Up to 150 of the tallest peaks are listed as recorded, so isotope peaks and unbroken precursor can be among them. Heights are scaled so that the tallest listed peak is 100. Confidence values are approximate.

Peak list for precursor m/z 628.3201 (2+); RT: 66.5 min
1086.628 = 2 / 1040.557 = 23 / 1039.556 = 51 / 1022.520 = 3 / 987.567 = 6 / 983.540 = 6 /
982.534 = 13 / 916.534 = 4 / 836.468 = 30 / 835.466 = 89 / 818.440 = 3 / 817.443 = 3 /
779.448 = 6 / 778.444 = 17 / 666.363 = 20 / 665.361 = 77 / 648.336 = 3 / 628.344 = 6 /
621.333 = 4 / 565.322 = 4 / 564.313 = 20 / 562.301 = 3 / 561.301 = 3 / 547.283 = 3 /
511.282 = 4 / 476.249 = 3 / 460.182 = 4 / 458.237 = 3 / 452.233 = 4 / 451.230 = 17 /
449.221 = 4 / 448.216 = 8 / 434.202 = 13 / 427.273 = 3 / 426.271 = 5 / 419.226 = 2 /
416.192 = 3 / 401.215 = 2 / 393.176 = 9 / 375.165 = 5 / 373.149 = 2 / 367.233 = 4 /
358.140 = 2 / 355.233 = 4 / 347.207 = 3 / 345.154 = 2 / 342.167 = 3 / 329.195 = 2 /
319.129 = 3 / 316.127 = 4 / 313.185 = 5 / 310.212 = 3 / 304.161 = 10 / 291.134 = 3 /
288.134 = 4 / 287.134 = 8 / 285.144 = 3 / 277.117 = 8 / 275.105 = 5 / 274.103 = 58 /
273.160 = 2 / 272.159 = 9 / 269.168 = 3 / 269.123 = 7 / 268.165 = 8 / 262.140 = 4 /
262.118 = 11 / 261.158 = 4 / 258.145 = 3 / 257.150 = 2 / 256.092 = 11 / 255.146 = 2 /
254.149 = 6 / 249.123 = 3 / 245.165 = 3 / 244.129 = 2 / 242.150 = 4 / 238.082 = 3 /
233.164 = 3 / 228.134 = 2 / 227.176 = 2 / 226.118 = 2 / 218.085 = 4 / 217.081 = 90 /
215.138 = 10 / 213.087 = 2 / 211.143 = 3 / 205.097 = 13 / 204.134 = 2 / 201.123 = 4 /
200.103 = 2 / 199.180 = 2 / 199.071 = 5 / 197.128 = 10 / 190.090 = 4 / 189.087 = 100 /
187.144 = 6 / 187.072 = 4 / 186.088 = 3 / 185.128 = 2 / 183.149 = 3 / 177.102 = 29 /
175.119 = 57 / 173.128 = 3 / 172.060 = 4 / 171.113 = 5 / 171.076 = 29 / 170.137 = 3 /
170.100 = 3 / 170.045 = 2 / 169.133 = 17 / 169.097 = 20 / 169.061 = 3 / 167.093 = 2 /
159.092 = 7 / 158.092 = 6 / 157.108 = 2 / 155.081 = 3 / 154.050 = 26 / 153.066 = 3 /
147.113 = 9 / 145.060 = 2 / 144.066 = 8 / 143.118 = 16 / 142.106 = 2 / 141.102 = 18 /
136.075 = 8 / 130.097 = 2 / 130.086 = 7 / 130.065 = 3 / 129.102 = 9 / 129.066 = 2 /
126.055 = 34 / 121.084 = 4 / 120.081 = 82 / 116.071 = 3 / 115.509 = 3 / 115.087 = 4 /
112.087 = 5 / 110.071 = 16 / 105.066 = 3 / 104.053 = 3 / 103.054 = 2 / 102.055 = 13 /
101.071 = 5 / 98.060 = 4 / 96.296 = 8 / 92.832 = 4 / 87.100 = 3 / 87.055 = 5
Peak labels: {"175.12": "y1 +R", "304.16": "y2 +E", "451.23": "y3 +F", "564.31": "y4 +L", "665.36": "y5 +T", "778.44": "y6 +I", "835.47": "y7 +G", "982.53": "y8 +F", "1039.56": "y9 +G", "217.08": "b2 +SE", "274.10": "b3 +G", "157.11": "y1-H2O", "158.09": "y1-NH3", "287.13": "y2-NH3", "434.20": "y3-NH3", "547.28": "y4-NH3", "648.34": "y5-NH3", "818.44": "y7-NH3", "1022.52": "y9-NH3", "199.07": "b2-H2O", "256.09": "b3-H2O", "460.18": "b5-H2O", "189.09": "a2", "143.12": "int GI-CO", "169.06": "int EG-H2O", "171.11": "int GI", "177.10": "int GF-CO", "187.07": "int EG", "187.14": "int IT-CO", "197.13": "int IT-H2O", "205.10": "int GF", "215.14": "int IT", "233.16": "int LF-CO", "249.12": "int FE-CO", "254.15": "int GIT-H2O", "261.16": "int LF", "262.12": "int GFG", "272.16": "int GIT", "277.12": "int FE", "419.23": "int FGIT", "102.06": "imm(E)", "112.09": "imm(R-NH3)", "120.08": "imm(F)", "121.08": "imm(F) isotope", "190.09": "a2 isotope", "218.09": "b2 isotope", "273.16": "int GIT isotope", "275.11": "b3 isotope", "452.23": "y3 isotope", "666.36": "y5 isotope", "779.45": "y6 isotope", "836.47": "y7 isotope", "983.54": "y8 isotope", "1040.56": "y9 isotope"}
Peptide: SEGFGITLFER
P(correct): 99%
Theoretical neutral mass: 1254.6245 Da; Matched intensity: 67%; Bond coverage: 9 of 10; Protein: 7-methyl-GTP pyrophosphatase (yceF, P58626); Position in protein: 153-163; Order taken from the database: S1-E2

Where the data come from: Origin (species): Escherichia coli. Digestion protease: trypsin. The fragmentation method was HCD, and the measurements were made on Q Exactive.